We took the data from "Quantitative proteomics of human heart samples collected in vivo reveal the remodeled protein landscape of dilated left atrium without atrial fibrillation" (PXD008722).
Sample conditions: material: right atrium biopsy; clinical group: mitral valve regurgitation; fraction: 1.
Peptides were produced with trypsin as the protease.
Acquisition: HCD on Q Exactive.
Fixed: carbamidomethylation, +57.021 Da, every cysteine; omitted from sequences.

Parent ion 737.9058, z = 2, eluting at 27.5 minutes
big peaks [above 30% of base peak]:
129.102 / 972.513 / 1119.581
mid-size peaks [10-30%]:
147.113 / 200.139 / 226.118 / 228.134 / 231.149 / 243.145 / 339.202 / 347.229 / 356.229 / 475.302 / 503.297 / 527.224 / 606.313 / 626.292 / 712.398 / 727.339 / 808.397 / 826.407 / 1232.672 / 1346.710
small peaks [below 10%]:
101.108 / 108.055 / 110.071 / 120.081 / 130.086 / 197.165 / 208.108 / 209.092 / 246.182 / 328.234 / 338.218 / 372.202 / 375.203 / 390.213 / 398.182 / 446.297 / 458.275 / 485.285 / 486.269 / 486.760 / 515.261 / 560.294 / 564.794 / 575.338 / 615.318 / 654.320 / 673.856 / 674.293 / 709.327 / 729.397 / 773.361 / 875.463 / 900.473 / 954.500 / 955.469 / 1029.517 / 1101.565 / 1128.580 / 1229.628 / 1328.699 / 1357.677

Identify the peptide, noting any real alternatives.
KNIFPYHEVTVK
Confidence: 99%

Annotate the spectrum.
101.108 [a1] | 110.071 [imm(H)] | 120.081 [imm(F)] | 129.102 [y1-H2O] | 130.086 [y1-NH3] | 147.113 [y1] | 200.139 [NI-CO internal] | 226.118 [b2-NH3] | 228.134 [NI internal] | 243.145 [b2] | 246.182 [y2] | 328.234 [a3] | 338.218 [b3-H2O] | 339.202 [b3-NH3] | 347.229 [y3] | 356.229 [b3] | 375.203 [NIF internal] | 398.182 [PYH internal] | 446.297 [y4] | 475.302 [a4] | 485.285 [b4-H2O] | 486.269 [b4-NH3] | 486.760 [y8^2] | 503.297 [b4] | 515.261 [b8^2] | 527.224 [PYHE internal] | 560.294 [y9^2] | 564.794 [b9^2] | 575.338 [y5] | 606.313 [b10-H2O^2] | 615.318 [b10^2] | 626.292 [PYHEV internal] | 673.856 [y11^2] | 712.398 [y6] | 727.339 [PYHEVT internal] | 729.397 [prec-NH3^2] | 875.463 [y7] | 900.473 [b7] | 954.500 [y8-H2O] | 972.513 [y8] | 1029.517 [b8] | 1101.565 [y9-H2O] | 1119.581 [y9] | 1128.580 [b9] | 1229.628 [b10] | 1232.672 [y10] | 1328.699 [b11] | 1346.710 [y11]

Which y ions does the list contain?
y1, y2, y3, y4, y5, y6, y7, y8, y9, y10 and y11.

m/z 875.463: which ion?
m/z 875.463 is assigned as y7, that is, the last 7 residues (YHEVTVK), charge 1+.

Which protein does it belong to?
Glycogen debranching enzyme (AGL, P35573), residues 1303 to 1314.